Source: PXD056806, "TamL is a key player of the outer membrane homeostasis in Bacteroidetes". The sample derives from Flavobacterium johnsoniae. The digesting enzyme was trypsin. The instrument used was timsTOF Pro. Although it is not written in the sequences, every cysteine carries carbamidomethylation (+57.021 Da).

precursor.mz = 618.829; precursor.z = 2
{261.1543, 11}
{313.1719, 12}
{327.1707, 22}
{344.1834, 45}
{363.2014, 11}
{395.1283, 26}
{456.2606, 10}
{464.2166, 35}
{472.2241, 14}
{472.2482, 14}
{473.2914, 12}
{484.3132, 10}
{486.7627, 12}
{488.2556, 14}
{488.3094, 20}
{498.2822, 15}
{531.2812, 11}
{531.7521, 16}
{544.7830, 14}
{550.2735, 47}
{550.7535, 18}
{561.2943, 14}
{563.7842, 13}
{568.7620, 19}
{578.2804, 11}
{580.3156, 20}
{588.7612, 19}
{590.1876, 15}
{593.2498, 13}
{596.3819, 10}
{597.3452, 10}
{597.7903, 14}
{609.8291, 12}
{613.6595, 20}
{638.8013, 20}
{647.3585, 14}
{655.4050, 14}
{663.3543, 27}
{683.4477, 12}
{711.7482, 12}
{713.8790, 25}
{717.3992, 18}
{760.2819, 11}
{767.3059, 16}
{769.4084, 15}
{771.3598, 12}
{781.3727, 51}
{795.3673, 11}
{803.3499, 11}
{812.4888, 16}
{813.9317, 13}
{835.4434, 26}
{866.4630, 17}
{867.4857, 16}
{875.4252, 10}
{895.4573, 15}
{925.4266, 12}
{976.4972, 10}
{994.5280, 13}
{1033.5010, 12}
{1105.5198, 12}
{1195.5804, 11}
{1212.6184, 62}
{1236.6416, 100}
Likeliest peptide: DKQVYDDIIK (speculative, 30%); else DKQVYDDILK (speculative, 30%)
The sequence fits with Ile and with Leu.
Neutral mass: 1235.643 Da
Peak identities (first sequence):
y4	488.3094
y8-NH3	976.4972
y8-H2O 2+	488.2556
prec-H2O 2+	609.8291
prec	1236.6416